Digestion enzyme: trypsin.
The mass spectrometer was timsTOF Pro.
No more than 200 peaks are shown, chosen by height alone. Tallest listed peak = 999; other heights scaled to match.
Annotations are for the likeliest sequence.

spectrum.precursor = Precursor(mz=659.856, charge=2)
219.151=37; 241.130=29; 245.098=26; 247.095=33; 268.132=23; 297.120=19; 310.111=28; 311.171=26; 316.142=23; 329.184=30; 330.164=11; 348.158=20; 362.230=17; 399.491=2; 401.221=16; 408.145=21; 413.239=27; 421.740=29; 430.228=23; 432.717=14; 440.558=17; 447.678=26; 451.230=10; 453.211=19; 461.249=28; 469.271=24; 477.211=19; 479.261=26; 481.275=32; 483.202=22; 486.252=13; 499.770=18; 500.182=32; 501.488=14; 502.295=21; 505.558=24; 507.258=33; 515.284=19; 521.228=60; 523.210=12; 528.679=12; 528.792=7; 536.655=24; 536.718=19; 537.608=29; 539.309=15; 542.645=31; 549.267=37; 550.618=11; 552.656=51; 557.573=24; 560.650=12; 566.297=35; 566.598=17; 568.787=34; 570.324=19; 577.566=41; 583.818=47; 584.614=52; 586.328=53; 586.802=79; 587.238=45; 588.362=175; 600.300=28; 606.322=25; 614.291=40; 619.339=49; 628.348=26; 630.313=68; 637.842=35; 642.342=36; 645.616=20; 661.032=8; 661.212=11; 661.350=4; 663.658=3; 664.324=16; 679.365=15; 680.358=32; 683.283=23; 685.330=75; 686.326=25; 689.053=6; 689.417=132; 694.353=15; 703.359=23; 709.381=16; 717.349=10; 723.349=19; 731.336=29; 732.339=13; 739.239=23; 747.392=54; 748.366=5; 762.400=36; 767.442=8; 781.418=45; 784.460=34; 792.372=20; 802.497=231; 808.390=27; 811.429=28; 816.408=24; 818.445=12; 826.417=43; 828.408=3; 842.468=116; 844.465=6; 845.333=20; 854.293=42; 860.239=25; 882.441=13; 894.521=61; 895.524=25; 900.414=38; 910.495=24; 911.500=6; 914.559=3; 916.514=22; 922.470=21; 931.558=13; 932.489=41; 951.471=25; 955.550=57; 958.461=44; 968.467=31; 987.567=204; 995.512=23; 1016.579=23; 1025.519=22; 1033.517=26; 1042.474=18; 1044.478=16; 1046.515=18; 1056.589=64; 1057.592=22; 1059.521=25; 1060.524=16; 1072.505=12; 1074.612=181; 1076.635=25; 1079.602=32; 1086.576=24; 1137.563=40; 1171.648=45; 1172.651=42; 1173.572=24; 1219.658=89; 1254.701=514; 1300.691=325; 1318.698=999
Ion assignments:
| m/z | ion |
|---|---|
| 588.362 | y5 |
| 689.417 | y6 |
| 802.497 | y7 |
| 987.567 | y9 |
| 1074.612 | y10 |
| 1171.648 | y11 |
| 586.328 | y11(2+) |
| 245.098 | b2 |
| 731.336 | b7 |
| 958.461 | b9 |
| 1059.521 | b10 |
| 1056.589 | y10-H2O |
| 500.182 | b5-NH3 |
| 826.417 | b8-H2O |
| 995.512 | b10-CH4SO |
| 1042.474 | b10-NH3 |
| 1318.698 | prec |
| 430.228 | TINT internal |
| 732.339 | b7 iso1 |
| 1057.592 | y10-H2O iso1 |
| 1060.524 | b10 iso1 |
| 1172.651 | y11 iso1 |
Proposed peptide: M[Oxidation]PSGQLTINTLK
Confidence: very strong, 99%
Other candidates: none
PTMs: oxidation on M1
Calculated mass: 1317.6962 Da
Bond coverage: 8 of 11
Order not shown by the fragments: G4-Q5, I8-N9, L11-K12